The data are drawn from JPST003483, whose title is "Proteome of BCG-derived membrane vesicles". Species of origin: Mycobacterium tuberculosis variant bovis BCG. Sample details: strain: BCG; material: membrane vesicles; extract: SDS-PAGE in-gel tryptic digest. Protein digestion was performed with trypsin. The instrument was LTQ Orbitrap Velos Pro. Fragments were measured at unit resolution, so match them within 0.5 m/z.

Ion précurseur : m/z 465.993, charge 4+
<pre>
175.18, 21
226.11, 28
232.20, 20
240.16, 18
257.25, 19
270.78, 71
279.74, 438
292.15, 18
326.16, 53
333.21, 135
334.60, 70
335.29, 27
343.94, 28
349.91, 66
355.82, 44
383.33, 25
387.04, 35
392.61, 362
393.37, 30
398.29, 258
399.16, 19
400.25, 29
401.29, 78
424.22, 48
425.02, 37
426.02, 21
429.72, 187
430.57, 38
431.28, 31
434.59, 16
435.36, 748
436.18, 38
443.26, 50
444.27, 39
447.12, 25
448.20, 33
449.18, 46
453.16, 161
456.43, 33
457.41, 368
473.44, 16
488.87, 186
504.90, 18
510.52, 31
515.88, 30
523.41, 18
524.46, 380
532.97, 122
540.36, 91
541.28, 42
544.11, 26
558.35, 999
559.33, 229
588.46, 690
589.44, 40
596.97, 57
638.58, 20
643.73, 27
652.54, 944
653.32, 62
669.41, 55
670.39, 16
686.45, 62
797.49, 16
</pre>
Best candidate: RANQHLQQAQQPQTGR
P(correct): 0.99
Modified residues: none
Molecular formula: C75H125N31O25
Intensity explained: 68%
Bonds covered: 7 of 15
Protein: UPF0603 protein Rv2345 (Rv2345, P9WFJ5)
Position in protein: 444-459
Stretches of unproven order: R1-Q8, P12-Q13
Peak annotations: y1 175.18 | y2 232.20 | y3 333.21 | y5 558.35 | y5 2+ 279.74 | y6 686.45 | b8 2+ 488.87 | b9 2+ 524.46 | b10 2+ 588.46 | b10 3+ 392.61 | b11 2+ 652.54 | b11 3+ 435.36 | y5-H2O 540.36 | b4-NH3 453.16 | y5 13C 559.33